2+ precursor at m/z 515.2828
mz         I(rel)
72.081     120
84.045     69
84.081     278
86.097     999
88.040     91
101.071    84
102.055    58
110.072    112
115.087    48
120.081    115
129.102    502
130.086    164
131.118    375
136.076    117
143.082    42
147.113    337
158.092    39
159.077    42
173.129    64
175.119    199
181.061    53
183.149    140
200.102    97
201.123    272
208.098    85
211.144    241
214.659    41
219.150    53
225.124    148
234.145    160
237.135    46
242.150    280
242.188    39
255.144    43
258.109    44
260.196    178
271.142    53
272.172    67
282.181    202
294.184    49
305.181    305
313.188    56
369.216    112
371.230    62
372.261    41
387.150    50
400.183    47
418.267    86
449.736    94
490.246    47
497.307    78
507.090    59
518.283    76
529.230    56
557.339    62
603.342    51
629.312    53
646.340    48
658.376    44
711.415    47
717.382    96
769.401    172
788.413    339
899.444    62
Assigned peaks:
- 147.113: y1 +K
- 260.196: y2 +L
- 518.283: y4 +EE
- 646.340: y5 +Q
- 717.382: y6 +A
- 788.413: y7 +A
- 242.150: b2 +LQ
- 313.188: b3 +A
- 129.102: y1-H2O
- 130.086: y1-NH3
- 242.188: y2-H2O
- 371.230: y3-H2O
- 629.312: y5-NH3
- 899.444: y8-NH3
- 449.736: y8-H2O++
- 225.124: b2-NH3
- 271.142: internal QAA
- 387.150: internal QEE
- 400.183: internal AAQE
- 84.045: imm E-H2O
- 84.081: imm K-NH3
- 86.097: imm L/I
- 101.071: imm Q
- 102.055: imm E
Candidate: LQAAQEELK [99%]
PTMs: none
Elemental formula: C44H76N12O16
Precursor mass error: +0.8 ppm
Intensity explained: 50%
Cleavages seen: 6 of 8
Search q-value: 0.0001
Protein: Rootletin (Crocc, Q8CJ40)
Order not shown by the fragments: L1-Q2

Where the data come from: Species listed for the study: Bos taurus and Mus musculus. The sample: material: retina serial section; section number: 6. The digest was prepared with trypsin. Mass spectrometer Q Exactive HF, fragmentation HCD.